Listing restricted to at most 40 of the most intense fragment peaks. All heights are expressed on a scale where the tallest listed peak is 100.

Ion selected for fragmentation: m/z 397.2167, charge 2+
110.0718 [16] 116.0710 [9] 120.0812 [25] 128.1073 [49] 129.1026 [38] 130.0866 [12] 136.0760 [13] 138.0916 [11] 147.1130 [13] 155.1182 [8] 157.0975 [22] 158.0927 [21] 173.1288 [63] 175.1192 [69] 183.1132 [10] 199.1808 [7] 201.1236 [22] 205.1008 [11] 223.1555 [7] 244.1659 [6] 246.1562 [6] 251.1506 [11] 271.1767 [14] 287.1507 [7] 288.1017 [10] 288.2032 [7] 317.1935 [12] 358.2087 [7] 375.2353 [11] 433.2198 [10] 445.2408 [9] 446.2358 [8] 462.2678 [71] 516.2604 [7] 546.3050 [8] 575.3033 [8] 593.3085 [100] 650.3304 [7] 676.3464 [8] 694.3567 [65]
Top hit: VTMSSIR
Confidence: high, 99%
Elemental formula: C32H60N10O11S | Theoretical neutral mass: 792.4164 Da | Error: +3.1 ppm | Matched intensity: 59% | Bond coverage: 6 of 6 | From protein: Intraflagellar transport protein 172 homolog (Ift172, Q6VH22) | Residues: 558-564 | Organism: Mus musculus | Order not shown by the fragments: none
Fragment ions: {"158.0927": "y1-NH3", "173.1288": "a2", "175.1192": "y1", "183.1132": "b2-H2O", "201.1236": "b2", "271.1767": "y2-NH3", "288.2032": "y2", "358.2087": "y3-NH3", "375.2353": "y3", "445.2408": "y4-NH3", "462.2678": "y4", "575.3033": "y5-H2O", "593.3085": "y5", "676.3464": "y6-H2O", "694.3567": "y6"}

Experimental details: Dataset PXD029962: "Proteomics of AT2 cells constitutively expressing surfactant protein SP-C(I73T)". The specimen is from Mus musculus. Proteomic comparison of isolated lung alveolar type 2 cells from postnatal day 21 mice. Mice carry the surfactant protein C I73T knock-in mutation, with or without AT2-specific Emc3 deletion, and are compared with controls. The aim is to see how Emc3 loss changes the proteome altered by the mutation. Experimental condition: strain: C57BL/6J; material: isolated lung alveolar type 2 cells; genotype: wild type (WT/CreERT). Proteolysis: trypsin. Instrument used: Q Exactive HF. Fragmentation used: HCD.